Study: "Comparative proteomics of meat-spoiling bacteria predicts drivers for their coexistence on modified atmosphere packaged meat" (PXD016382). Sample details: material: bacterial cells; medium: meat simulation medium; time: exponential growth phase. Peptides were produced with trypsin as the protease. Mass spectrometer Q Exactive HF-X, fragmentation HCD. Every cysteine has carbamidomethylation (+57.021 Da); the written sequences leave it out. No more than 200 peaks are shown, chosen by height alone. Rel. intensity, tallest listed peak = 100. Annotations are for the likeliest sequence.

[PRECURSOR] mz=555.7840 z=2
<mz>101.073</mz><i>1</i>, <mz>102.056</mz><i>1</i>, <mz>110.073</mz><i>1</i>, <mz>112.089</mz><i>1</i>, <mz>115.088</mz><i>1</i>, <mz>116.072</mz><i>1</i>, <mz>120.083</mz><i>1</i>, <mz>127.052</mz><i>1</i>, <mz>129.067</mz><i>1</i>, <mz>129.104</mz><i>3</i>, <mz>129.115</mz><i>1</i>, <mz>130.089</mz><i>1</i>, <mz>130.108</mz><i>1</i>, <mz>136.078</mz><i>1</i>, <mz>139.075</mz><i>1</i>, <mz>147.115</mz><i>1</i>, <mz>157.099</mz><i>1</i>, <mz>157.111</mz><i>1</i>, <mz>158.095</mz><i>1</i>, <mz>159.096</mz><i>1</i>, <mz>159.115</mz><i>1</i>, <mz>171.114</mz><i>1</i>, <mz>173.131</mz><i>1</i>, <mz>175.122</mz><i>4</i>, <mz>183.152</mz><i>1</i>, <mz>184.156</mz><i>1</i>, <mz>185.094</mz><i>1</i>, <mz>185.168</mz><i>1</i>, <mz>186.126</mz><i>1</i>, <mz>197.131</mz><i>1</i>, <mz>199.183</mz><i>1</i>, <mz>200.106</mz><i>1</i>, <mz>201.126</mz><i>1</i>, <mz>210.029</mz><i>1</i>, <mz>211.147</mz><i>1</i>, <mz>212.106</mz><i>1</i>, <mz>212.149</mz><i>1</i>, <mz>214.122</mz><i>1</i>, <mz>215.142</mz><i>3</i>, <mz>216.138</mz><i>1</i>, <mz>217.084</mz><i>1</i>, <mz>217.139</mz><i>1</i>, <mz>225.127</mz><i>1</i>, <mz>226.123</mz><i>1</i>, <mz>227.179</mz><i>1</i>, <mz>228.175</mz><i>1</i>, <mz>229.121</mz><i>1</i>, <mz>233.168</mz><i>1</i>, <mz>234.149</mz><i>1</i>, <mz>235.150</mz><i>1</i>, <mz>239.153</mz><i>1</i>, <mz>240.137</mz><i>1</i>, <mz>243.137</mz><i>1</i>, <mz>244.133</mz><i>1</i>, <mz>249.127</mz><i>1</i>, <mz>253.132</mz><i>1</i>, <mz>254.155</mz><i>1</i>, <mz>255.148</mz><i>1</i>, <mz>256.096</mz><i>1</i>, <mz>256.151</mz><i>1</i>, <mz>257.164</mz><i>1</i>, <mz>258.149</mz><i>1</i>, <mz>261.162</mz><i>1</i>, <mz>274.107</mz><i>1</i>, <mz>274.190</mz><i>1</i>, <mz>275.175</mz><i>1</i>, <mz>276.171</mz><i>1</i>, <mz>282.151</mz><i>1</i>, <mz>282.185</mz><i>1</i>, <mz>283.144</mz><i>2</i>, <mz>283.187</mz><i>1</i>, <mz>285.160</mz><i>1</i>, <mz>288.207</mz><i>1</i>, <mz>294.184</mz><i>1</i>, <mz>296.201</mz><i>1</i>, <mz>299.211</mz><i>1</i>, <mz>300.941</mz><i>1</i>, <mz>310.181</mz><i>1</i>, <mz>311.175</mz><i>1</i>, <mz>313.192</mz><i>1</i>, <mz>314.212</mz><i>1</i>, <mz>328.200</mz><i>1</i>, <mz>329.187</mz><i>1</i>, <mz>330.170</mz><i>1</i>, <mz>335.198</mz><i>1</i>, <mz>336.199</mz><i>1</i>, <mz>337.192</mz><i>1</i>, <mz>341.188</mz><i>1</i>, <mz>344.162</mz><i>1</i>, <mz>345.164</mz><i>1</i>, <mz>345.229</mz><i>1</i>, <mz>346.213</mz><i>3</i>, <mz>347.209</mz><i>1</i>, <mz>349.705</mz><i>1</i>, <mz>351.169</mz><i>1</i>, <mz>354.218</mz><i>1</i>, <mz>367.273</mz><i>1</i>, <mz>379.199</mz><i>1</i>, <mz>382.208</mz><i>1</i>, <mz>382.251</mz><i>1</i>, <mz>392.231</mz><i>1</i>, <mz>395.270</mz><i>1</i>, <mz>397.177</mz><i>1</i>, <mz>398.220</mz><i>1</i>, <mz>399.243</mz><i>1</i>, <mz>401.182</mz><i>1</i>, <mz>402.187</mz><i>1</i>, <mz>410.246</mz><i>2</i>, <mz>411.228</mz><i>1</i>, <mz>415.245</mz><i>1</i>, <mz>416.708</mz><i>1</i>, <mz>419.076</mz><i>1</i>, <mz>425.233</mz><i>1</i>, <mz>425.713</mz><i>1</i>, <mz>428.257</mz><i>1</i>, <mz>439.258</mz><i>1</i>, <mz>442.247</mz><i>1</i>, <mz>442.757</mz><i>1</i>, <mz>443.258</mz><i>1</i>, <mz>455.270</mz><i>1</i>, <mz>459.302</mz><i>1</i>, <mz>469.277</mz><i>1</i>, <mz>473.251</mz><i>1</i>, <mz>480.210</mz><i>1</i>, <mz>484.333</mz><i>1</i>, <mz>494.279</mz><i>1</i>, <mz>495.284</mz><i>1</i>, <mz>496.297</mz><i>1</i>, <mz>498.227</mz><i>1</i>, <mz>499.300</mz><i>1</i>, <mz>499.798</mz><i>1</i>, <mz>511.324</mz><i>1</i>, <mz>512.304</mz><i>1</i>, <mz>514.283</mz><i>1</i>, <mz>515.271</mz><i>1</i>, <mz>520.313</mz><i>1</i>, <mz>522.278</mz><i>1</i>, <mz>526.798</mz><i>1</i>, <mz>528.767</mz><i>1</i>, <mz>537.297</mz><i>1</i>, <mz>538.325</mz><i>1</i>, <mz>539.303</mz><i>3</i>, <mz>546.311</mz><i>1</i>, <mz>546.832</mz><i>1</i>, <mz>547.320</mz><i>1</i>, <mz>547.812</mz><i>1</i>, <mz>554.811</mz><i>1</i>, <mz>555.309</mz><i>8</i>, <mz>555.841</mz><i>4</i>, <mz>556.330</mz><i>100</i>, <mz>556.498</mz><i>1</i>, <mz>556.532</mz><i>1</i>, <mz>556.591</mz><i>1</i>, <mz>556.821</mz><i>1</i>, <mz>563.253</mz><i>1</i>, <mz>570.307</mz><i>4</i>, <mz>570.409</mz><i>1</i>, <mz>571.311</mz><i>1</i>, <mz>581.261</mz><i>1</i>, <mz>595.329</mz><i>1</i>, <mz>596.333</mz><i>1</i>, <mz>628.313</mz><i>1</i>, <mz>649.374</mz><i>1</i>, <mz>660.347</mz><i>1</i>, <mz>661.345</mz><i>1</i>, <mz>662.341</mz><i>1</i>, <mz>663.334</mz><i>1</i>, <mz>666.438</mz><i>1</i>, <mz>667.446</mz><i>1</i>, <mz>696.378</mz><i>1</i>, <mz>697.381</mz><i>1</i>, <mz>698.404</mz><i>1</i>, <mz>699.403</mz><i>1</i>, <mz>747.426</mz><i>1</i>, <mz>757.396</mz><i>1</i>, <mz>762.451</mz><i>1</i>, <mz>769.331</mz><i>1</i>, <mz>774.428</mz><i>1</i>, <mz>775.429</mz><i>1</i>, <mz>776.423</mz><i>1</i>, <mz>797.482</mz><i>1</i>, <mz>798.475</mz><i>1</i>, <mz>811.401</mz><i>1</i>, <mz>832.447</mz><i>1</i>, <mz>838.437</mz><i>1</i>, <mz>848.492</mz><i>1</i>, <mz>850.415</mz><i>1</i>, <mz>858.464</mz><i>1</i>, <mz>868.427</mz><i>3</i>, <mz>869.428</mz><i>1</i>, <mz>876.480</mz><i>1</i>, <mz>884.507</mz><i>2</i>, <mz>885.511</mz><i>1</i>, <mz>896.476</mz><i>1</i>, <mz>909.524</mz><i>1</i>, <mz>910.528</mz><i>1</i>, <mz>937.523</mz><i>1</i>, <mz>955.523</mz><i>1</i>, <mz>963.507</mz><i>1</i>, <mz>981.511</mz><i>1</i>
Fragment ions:
y(1) +R 175.122
y(2) +T 276.171
y(3) +A 347.209
y(4) +F 494.279
y(5) +T 595.329
y(6) +T 696.378
y(7) +D 811.401
y(8) +G 868.427
y(9) +L 981.511
b(2) +EL 243.137
y(1)-H2O 157.111
y(1)-NH3 158.095
y(8)-H2O 850.415
y(8)-H2O^2 425.713
y(9)-H2O 963.507
b(2)-H2O 225.127
b(3)-H2O 282.151
b(4)-H2O 397.177
b(5)-H2O 498.227
a(1) 102.056
a(2) 215.142
internal GDT-H2O 256.096
internal GDT 274.107
imm(R-NH3) 112.089
imm(F) 120.083
imm(R) 129.115
y(1)-NH3 13C 159.096
y(4) 13C 495.284
y(5) 13C 596.333
y(6) 13C 697.381
y(8) 13C 869.428
Proposed sequence: ELGDTTFATR
Chance of being right: 0.99
Calculated mass: 1109.5353 Da | Error: +16.3 ppm | Cleavages seen: 9 of 9 | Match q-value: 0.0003 | Source protein: Bifunctional purine biosynthesis protein PurH (purH, A0A2X0QCJ1)